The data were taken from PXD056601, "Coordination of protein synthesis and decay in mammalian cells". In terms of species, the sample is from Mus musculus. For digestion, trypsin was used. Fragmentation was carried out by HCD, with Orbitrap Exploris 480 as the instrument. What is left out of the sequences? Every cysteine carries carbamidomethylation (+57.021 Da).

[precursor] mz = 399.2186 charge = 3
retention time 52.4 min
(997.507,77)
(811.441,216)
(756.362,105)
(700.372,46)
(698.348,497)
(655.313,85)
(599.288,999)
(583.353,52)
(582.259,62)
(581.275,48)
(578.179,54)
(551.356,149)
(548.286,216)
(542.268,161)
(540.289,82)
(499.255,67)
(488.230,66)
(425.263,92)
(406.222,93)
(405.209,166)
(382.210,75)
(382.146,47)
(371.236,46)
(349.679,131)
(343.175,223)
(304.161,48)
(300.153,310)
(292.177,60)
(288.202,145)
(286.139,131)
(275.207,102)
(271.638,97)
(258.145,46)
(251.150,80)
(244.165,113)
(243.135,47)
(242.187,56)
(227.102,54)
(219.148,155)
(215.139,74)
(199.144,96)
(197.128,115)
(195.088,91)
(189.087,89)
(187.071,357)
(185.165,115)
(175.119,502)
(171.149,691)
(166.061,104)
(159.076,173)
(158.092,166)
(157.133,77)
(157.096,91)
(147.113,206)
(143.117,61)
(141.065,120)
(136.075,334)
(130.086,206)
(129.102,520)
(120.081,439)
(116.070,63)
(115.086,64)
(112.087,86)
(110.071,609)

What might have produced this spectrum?
- VVGELVGHTER: 99%

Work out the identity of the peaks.
imm H	110.071
imm R-NH3	112.087
internal VG-CO	129.102
internal VG	157.096
y1-NH3+	158.092
internal GE-CO	159.076
a2+	171.149
y1+	175.119
internal GE	187.071
internal GH	195.088
b2+	199.144
internal EL-CO	215.139
internal EL	243.135
y4++	271.638
internal VGE	286.139
internal GEL	300.153
y2+	304.161
y6++	349.679
y3+	405.209
y7++	406.222
y9++	499.255
y4+	542.268
y5-H2O+	581.275
y5-NH3+	582.259
y5+	599.288
y7+	811.441
y9+	997.507